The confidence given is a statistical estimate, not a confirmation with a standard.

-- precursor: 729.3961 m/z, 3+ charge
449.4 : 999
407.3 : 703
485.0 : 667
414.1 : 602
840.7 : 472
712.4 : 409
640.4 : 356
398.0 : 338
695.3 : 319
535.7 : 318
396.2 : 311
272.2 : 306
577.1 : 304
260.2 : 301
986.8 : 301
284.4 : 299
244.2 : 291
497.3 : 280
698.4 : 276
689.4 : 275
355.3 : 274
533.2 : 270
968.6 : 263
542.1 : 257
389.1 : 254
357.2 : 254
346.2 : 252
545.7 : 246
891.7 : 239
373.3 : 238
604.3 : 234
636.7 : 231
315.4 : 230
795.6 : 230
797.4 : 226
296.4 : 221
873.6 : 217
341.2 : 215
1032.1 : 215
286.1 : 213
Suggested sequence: HPQHVVQAALAGADVATIPYK - 0.99
Molecular formula: C99H156N28O28
Error: +1.0 ppm
Explained intensity: 36%
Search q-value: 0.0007
Order not fixed by the main ion series: H1-Q7, L10-A11, G12-D14, V15-I18, P19-K21
Fragment ions:
mz,ion
346.2,b3-NH3
396.2,y7^2
407.3,y3
414.1,b7^2
449.4,b8^2
485.0,b9^2
577.1,b11^2
689.4,b14-H2O^2
698.4,b6 or b14^2
968.6,b9

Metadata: Protease for the digest: trypsin. How were the ions fragmented? By HCD. Fragment masses are of low resolution, good to about 0.5 m/z.